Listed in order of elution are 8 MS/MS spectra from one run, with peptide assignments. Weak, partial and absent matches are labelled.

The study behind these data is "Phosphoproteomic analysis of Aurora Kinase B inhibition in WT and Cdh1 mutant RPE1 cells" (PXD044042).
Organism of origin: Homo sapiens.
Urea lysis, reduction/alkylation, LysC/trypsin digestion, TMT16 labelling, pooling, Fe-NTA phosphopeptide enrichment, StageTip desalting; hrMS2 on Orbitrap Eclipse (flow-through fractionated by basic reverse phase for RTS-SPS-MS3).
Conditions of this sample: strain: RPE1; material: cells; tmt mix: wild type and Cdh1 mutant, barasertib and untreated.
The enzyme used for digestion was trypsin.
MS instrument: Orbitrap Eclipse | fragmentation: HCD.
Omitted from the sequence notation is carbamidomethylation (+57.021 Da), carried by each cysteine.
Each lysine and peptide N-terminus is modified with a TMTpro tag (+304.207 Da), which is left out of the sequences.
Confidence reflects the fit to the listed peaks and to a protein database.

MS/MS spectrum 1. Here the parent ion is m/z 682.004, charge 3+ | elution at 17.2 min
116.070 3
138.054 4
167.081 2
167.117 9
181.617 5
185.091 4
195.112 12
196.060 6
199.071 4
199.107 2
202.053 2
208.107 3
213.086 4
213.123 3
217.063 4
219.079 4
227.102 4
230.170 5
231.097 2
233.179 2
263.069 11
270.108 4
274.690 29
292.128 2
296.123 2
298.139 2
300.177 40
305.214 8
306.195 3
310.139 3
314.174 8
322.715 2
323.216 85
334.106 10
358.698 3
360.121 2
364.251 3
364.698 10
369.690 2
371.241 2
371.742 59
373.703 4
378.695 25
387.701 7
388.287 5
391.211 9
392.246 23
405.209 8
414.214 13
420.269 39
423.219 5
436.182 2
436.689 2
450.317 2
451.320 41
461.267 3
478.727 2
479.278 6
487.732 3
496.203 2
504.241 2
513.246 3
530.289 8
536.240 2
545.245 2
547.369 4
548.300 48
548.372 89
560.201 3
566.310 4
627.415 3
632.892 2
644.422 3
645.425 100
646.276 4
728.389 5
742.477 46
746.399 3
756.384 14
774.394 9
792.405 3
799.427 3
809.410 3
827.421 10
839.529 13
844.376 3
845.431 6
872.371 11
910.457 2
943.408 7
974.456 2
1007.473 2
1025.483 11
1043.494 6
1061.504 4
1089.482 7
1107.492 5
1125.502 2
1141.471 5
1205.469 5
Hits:
1. SSS[+79.9663]PEAM[+15.9949]DPPPPK, probability 98%
Monoisotopic mass: 2042.9881 Da | Share of listed intensity explained: 70% | Bond coverage: 10 of 12
Peak identities:
  167.117 int PP-CO
  185.091 int DP-CO
  195.112 int PP
  199.107 int PE-CO
  213.086 int DP
  219.079 int AM[+15.9949]
  227.102 int PE
  263.069 int M[+15.9949]D
  274.690 y2++
  298.139 int PEA
  305.214 tag ion
  310.139 int DPP
  323.216 y3++
  334.106 int AM[+15.9949]D
  360.121 int M[+15.9949]DP
  364.251 a1+
  371.742 y4++
  392.246 b1+
  420.269 y5++
  451.320 y1+
  461.267 b2-H2O+
  479.278 b2+
  548.300 b3-H3PO4+
  548.372 y2+
  560.201 int PEAM[+15.9949]D
  627.415 y3-H2O+
  645.425 y3+
  646.276 b3+
  742.477 y4+
  774.394 b5-H3PO4+
  839.529 y5+
  844.376 a5+
  845.431 b6-H3PO4+
  872.371 b5+
  943.408 b6+
  1107.492 b8-H3PO4+
  1141.471 b8-CH4SO+
  1205.469 b8+

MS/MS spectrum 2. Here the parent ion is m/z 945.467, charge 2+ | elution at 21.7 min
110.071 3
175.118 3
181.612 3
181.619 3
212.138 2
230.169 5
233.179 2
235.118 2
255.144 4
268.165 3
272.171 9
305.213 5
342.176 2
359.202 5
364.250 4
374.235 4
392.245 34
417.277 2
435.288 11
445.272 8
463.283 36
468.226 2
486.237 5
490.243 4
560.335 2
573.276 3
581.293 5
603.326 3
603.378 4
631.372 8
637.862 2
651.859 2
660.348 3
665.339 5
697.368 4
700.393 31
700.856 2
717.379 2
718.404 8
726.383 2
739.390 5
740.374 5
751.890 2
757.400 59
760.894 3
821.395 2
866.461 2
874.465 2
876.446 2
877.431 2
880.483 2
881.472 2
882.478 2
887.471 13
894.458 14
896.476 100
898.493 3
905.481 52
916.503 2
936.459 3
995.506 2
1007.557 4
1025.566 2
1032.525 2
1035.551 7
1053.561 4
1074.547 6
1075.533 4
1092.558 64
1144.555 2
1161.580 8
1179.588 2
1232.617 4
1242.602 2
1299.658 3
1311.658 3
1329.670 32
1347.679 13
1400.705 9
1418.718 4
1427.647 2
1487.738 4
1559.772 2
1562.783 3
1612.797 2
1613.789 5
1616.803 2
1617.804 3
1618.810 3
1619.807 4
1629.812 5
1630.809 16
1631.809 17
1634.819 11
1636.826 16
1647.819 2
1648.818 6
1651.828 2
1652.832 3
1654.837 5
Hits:
1. SAPAS[+79.9663]PTHPGLMSPR, probability 99%
Monoisotopic mass: 1888.9191 Da | Share of listed intensity explained: 65% | Bond coverage: 14 of 14
Peak identities:
  110.071 Imm-H
  175.118 y1+
  235.118 int HP
  255.144 y2-NH3+
  268.165 int PGL
  272.171 y2+
  305.213 tag ion
  342.176 y3-NH3+
  359.202 y3+
  364.250 a1+
  392.245 b1+
  435.288 a2+
  445.272 b2-H2O+
  463.283 b2+
  486.237 int PGLMS
  490.243 y4+
  560.335 b3+
  581.293 y11-H3PO4++
  603.326 y5+
  603.378 a4+
  631.372 b4+
  651.859 b11-H3PO4++
  660.348 y6+
  665.339 y13-H3PO4++
  700.393 b5-H3PO4+
  717.379 b12-H3PO4++
  739.390 y7-H2O+
  740.374 y7-NH3+
  757.400 y7+
  760.894 b13-H3PO4++
  876.446 y8-H2O+
  894.458 y8+
  896.476 precursor-H3PO4++
  898.493 b7-H3PO4+
  936.459 precursor-H2O++
  995.506 y9+
  1035.551 b8-H3PO4+
  1074.547 y10-H2O+
  1075.533 y10-NH3+
  1092.558 y10+
  1161.580 y11-H3PO4+
  1232.617 y12-H3PO4+
  1329.670 y13-H3PO4+
  1427.647 y13+

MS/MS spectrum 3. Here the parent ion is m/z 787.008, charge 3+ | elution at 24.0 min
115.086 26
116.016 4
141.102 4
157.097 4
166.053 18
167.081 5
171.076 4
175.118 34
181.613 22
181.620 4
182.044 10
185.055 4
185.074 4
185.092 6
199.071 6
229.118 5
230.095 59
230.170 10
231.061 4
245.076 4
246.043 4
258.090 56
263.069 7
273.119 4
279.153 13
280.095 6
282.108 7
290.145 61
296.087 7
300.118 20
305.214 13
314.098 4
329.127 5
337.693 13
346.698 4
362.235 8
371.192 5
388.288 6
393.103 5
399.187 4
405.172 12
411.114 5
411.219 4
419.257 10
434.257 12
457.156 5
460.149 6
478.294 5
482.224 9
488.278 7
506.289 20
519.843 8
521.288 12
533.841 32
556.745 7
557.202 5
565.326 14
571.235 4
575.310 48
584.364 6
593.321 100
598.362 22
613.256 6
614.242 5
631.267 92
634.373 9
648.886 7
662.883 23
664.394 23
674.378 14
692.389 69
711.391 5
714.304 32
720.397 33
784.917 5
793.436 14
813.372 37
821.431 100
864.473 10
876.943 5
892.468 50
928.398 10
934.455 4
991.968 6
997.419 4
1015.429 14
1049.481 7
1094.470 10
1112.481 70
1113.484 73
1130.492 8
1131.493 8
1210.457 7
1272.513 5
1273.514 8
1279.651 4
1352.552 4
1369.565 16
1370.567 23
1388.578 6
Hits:
1. GGSSVEAPCPSDVT[+79.9663]PEDDR, probability 99%
Monoisotopic mass: 2358.0007 Da | Share of listed intensity explained: 73% | Bond coverage: 13 of 18
Peak identities:
  157.097 int PS-CO
  167.081 int PS-H2O
  175.118 y1+
  185.092 int PS
  229.118 int VE
  230.095 int PC-CO
  231.061 int DD
  245.076 int ED
  258.090 int PC
  273.119 y2-NH3+
  282.108 int PSD-H2O
  290.145 y2+
  300.118 int PSD
  305.214 tag ion
  329.127 int APC
  362.235 b1+
  399.187 int PSDV
  405.172 y3+
  419.257 b2+
  457.156 int PEDD
  460.149 int CPSD
  478.294 a3+
  488.278 b3-H2O+
  506.289 b3+
  556.745 y10-H3PO4++
  557.202 y9++
  565.326 a4+
  575.310 b4-H2O+
  593.321 b4+
  613.256 y5-H2O+
  614.242 y5-NH3+
  631.267 y5+
  664.394 a5+
  674.378 b5-H2O+
  692.389 b5+
  714.304 y6-H3PO4+
  793.436 a6+
  813.372 y7-H3PO4+
  821.431 b6+
  864.473 a7+
  892.468 b7+
  928.398 y8-H3PO4+
  1015.429 y9-H3PO4+
  1112.481 y10-H3PO4+
  1113.484 y10-H3PO4+ isotope
  1210.457 y10+
  1272.513 y11-H3PO4+
  1273.514 y11-H3PO4+ isotope
  1369.565 y12-H3PO4+
  1370.567 y12-H3PO4+ isotope

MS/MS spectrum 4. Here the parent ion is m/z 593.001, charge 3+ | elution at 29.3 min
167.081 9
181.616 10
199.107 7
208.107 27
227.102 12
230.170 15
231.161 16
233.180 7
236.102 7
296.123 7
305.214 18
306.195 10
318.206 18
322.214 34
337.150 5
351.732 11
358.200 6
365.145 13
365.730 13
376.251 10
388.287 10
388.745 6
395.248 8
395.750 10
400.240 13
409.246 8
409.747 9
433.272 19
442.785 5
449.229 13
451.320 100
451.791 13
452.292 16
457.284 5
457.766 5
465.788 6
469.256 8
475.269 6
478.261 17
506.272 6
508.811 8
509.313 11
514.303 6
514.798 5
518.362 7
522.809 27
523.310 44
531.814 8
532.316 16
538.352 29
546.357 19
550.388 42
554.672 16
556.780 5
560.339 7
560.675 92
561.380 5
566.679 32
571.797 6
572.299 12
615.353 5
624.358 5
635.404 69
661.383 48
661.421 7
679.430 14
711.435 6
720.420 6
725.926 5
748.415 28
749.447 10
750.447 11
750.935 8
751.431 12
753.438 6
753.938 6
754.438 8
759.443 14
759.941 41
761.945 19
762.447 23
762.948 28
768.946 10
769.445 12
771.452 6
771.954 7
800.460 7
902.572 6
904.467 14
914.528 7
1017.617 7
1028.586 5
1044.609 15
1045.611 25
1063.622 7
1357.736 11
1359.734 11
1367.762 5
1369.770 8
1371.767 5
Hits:
1. RLS[+79.9663]SSLNPSK, probability 80%
2. RLSS[+79.9663]SLNPSK, probability 20%
Same sequence; the site is what is uncertain.
Peak identities, taking the likeliest candidate:
  231.161 b1++
  305.214 tag ion
  318.206 y3++
  322.214 b3-H3PO4++
  365.730 b4-H3PO4++
  409.246 b5-H3PO4++
  449.229 b5-H2O++
  451.320 y1+
  465.788 b6-H3PO4++
  522.809 b7-H3PO4++
  538.352 y2+
  560.339 precursor-H3PO4+++
  571.797 b7++
  635.404 y3+
  749.447 y4+
  1044.609 b7-H3PO4+

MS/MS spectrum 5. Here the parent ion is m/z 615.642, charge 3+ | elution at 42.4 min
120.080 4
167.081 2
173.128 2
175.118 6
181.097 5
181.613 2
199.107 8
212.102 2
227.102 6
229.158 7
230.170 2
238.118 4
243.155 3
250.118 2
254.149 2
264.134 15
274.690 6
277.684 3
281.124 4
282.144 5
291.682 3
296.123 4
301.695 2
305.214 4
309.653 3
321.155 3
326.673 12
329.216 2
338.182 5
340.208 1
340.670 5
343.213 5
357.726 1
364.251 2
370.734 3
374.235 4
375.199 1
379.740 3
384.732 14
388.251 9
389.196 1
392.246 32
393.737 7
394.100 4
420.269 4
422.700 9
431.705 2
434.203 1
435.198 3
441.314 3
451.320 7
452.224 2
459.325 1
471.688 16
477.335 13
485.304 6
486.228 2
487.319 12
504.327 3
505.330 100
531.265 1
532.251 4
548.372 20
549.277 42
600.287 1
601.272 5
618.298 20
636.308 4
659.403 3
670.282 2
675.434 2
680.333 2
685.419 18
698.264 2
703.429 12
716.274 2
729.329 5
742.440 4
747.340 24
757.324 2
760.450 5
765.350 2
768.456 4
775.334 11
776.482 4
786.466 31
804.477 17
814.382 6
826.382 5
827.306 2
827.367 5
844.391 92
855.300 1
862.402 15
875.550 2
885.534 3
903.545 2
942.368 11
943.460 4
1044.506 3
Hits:
1. SLPTTVPES[+79.9663]PNYR, probability 99%
Monoisotopic mass: 1843.9042 Da | Share of listed intensity explained: 66% | Bond coverage: 10 of 12
Peak identities:
  175.118 y1+
  181.097 int PT-H2O
  199.107 int PT
  212.102 int PN
  227.102 int PE
  305.214 tag ion
  309.653 y5-H3PO4++
  321.155 y2-NH3+
  338.182 y2+
  364.251 a1+
  392.246 b1+
  394.100 int PES[+79.9663]
  422.700 y7-H3PO4++
  435.198 y3-NH3+
  452.224 y3+
  471.688 y7++
  477.335 a2+
  487.319 b2-H2O+
  505.330 b2+
  531.265 y4-H2O+
  532.251 y4-NH3+
  549.277 y4+
  618.298 y5-H3PO4+
  675.434 a4+
  685.419 b4-H2O+
  698.264 y5-H2O+
  703.429 b4+
  716.274 y5+
  747.340 y6-H3PO4+
  776.482 a5+
  786.466 b5-H2O+
  804.477 b5+
  827.306 y6-H2O+
  844.391 y7-H3PO4+
  875.550 a6+
  885.534 b6-H2O+
  903.545 b6+
  942.368 y7+
  943.460 y8-H3PO4+
  1044.506 y9-H3PO4+

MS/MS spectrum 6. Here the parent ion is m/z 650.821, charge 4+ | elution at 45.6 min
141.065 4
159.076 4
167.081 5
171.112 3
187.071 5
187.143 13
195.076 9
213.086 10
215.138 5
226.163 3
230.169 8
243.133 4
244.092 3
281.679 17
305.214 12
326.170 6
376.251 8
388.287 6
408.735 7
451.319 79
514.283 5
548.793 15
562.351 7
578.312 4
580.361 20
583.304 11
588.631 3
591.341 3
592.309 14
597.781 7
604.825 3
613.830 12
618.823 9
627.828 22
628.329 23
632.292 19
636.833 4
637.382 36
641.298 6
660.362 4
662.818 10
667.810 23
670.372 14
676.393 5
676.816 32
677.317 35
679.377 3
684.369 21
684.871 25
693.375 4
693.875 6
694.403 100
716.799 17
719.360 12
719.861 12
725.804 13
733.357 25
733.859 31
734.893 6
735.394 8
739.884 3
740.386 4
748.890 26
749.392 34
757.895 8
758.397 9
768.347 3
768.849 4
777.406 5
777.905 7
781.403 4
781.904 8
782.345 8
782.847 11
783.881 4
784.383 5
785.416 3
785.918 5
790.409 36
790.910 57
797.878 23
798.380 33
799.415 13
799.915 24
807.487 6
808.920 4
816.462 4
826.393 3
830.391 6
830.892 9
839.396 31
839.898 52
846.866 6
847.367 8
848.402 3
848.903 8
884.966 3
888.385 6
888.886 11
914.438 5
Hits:
1. ASQS[+79.9663]RPNS[+79.9663]SALETLGGEK, probability 70%
2. AS[+79.9663]QSRPNS[+79.9663]SALETLGGEK, probability 25%
3. ASQS[+79.9663]RPNSS[+79.9663]ALETLGGEK, probability 5%
Same sequence; the site is what is uncertain.
Peak identities, taking the likeliest candidate:
  226.163 y1++
  244.092 int GGE
  281.679 y2-H2O++
  305.214 tag ion
  376.251 b1+
  408.735 b5-H3PO4++
  451.319 y1+
  514.283 b7-H3PO4++
  562.351 y2-H2O+
  580.361 y2+
  591.341 b3+
  597.781 b8-H3PO4++
  637.382 y3+
  641.298 b9-H3PO4++
  660.362 b4-H3PO4+
  676.393 y4-H2O+
  676.816 b10-H3PO4++
  677.317 b10-H3PO4++ isotope
  694.403 y4+
  716.799 b10-H2O++
  725.804 b10++
  733.357 b11-H3PO4++
  733.859 b11-H3PO4++ isotope
  782.345 b11++
  782.847 b11++ isotope
  797.878 b12-H3PO4++
  798.380 b12-H3PO4++ isotope
  807.487 y5+
  816.462 b5-H3PO4+
  846.866 b12++
  847.367 b12++ isotope
  848.402 b13-H3PO4++
  888.385 b13-H2O++
  888.886 b13-NH3++
  914.438 b5+

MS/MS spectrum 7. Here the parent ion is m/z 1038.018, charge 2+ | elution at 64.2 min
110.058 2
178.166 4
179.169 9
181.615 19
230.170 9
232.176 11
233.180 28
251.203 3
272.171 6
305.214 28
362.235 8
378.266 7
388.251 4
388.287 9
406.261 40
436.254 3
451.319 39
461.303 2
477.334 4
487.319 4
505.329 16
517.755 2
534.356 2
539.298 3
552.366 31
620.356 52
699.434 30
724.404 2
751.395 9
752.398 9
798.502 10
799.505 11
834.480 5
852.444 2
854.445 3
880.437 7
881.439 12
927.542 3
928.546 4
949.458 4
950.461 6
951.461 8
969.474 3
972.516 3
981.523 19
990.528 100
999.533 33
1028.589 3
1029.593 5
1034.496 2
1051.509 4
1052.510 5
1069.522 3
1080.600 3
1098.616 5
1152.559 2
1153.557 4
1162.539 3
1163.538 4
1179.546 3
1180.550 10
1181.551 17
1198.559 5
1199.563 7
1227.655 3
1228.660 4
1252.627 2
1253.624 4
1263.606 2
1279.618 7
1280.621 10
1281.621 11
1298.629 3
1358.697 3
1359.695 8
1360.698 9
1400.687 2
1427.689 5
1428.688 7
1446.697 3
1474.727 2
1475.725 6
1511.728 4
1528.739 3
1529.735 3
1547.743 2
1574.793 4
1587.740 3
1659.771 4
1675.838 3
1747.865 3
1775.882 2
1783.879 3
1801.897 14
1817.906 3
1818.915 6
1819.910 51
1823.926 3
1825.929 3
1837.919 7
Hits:
1. TVDMES[+79.9663]TEVFTK, probability 98%
Monoisotopic mass: 2074.0191 Da | Share of listed intensity explained: 32% | Bond coverage: 11 of 11
Peak identities:
  305.214 tag ion
  378.266 a1+
  406.261 b1+
  451.319 y1+
  477.334 a2+
  487.319 b2-H2O+
  505.329 b2+
  534.356 y2-H2O+
  552.366 y2+
  620.356 b3+
  699.434 y3+
  751.395 b4+
  798.502 y4+
  852.444 a5+
  880.437 b5+
  927.542 y5+
  949.458 b6-H3PO4+
  1028.589 y6+
  1179.546 b8-H3PO4+

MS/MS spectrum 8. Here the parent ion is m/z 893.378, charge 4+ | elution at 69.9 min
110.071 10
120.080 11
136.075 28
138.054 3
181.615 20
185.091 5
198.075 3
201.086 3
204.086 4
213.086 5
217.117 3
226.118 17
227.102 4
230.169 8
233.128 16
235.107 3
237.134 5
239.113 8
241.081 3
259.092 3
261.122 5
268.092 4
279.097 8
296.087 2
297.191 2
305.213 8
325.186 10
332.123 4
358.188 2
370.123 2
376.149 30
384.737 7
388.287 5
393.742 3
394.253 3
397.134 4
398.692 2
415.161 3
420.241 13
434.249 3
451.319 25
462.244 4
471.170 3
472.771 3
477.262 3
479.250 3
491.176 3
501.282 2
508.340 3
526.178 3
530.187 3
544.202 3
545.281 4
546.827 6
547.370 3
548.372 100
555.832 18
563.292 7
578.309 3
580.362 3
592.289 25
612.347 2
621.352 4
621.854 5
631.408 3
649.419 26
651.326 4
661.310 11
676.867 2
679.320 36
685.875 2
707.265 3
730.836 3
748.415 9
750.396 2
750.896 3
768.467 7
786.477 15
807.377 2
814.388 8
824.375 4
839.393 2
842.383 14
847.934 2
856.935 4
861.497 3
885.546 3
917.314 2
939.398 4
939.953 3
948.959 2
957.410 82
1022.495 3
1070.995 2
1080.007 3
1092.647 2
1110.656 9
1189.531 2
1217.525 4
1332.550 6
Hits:
1. DGDSYDPYDFS[+79.9663]DT[+79.9663]EEEMPQVHTPK, probability 98%
Monoisotopic mass: 3569.4756 Da | Share of listed intensity explained: 80% | Bond coverage: 17 of 23
Peak identities:
  110.071 Imm-H
  120.080 Imm-F
  136.075 Imm-Y
  185.091 int DP-CO
  213.086 int DP
  226.118 int PQ
  233.128 int PY-CO
  237.134 int VH
  239.113 int HT
  241.081 int EE-H2O
  259.092 int EE
  261.122 int PY
  279.097 int YD
  305.213 tag ion
  325.186 int PQV
  376.149 int YDP
  384.737 y4-H2O++
  393.742 y4++
  420.241 b1+
  451.319 y1+
  462.244 int PQVH
  477.262 b2+
  491.176 int DPYD
  546.827 y7-H2O++
  548.372 y2+
  555.832 y7++
  563.292 int PQVHT
  592.289 b3+
  612.347 y8-H2O++
  621.352 y8++
  621.854 y8++ isotope
  631.408 y3-H2O+
  649.419 y3+
  651.326 a4+
  661.310 b4-H2O+
  676.867 y9-H2O++
  679.320 b4+
  685.875 y9++
  750.396 y10++
  750.896 y10++ isotope
  768.467 y4-H2O+
  786.477 y4+
  814.388 a5+
  824.375 b5-H2O+
  842.383 b5+
  885.546 y5+
  939.398 b6-H2O+
  957.410 b6+
  1092.647 y7-H2O+
  1110.656 y7+
  1189.531 a8+
  1217.525 b8+
  1332.550 b9+